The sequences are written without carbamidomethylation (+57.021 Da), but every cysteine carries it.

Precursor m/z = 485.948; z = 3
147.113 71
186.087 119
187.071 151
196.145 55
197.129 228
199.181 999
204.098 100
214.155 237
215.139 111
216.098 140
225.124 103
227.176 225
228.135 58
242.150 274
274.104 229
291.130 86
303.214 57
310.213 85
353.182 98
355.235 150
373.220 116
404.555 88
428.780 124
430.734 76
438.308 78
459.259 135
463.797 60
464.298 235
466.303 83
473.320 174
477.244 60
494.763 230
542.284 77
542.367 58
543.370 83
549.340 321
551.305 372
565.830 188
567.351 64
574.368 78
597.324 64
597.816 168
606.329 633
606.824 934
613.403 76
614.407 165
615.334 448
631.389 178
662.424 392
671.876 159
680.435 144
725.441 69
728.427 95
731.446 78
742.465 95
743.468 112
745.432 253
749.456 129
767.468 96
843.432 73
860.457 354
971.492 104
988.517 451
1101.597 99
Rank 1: LIQIQDNGTGIRK 99%
PTMs: none; Calculated monoisotopic mass: 1454.8205 Da; Bond coverage: 11 of 12; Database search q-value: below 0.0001; Stretches of unproven order: G10-I11
Explained peaks:
147.113 71 y1
186.087 119 n/a
187.071 151 n/a
196.145 55 n/a
197.129 228 n/a
199.181 999 a2
204.098 100 n/a
214.155 237 internal-IQ-CO
215.139 111 n/a
216.098 140 internal-GTG
225.124 103 n/a
227.176 225 b2
228.135 58 n/a
242.150 274 internal-IQ
274.104 229 n/a
291.130 86 n/a
303.214 57 y2
310.213 85 n/a
353.182 98 n/a
355.235 150 b3
373.220 116 y7++
404.555 88 n/a
428.780 124 n/a
430.734 76 y8++
438.308 78 n/a
459.259 135 n/a
463.797 60 n/a
464.298 235 n/a
466.303 83 n/a
473.320 174 y4
477.244 60 n/a
494.763 230 y9++
542.284 77 n/a
542.367 58 n/a
543.370 83 n/a
549.340 321 n/a
551.305 372 y10++
565.830 188 n/a
567.351 64 n/a
574.368 78 y5
597.324 64 n/a
597.816 168 n/a
606.329 633 y11-H2O++
606.824 934 y11-NH3++
613.403 76 n/a
614.407 165 n/a
615.334 448 y11++
631.389 178 y6
662.424 392 n/a
671.876 159 y12++
680.435 144 n/a
725.441 69 n/a
728.427 95 n/a
731.446 78 n/a
742.465 95 n/a
743.468 112 n/a
745.432 253 y7
749.456 129 n/a
767.468 96 n/a
843.432 73 y8-NH3
860.457 354 y8
971.492 104 y9-NH3
988.517 451 y9
1101.597 99 y10

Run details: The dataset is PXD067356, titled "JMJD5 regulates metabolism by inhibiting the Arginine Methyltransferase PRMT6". Species listed for the study: Homo sapiens and Mus musculus. Cleaved with trypsin. Data were collected with HCD fragmentation on Orbitrap Fusion Lumos.